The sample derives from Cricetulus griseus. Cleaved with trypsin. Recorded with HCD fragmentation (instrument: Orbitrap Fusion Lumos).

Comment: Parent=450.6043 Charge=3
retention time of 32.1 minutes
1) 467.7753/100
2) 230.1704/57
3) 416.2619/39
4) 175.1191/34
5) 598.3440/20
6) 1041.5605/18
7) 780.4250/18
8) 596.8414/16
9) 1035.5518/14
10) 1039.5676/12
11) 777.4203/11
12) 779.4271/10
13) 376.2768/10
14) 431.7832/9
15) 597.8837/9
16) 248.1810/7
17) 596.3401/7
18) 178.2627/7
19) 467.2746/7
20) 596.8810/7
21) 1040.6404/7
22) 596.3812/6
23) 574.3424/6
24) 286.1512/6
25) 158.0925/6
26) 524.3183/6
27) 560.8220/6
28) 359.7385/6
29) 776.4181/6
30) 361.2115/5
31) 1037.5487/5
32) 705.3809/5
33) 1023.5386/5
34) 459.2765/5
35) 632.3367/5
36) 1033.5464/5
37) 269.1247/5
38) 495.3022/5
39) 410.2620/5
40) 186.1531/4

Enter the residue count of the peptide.
Residues: 7.

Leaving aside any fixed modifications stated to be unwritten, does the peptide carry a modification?
Yes. Mods: a TMT 6/10/11-plex tag on the N-terminus and a TMT 6/10/11-plex tag on K2.

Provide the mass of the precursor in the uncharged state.
The value is 1348.791 Da, the product of (m/z − 1.00728) and 3.

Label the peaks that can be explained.
158.09 is y1-NH3, 175.12 is y1, 230.17 is intact tag, 286.15 is y2-NH3, 359.74 is b2++, 361.21 is b1, 410.26 is b3++, 416.26 is y3, 467.78 is b4++, 495.30 is y6++, 524.32 is b5++, 574.34 is internal-K(tmt)TD, 632.34 is y5

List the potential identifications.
{"(tmt)-MK(tmt)TDIQR": "99%"}

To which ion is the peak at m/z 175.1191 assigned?
At m/z 175.1191 the ion is y1, which denotes the last residue (R), charge 1+.

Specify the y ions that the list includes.
y1, y3, y5 and y6.

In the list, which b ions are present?
b1, b2, b3, b4 and b5.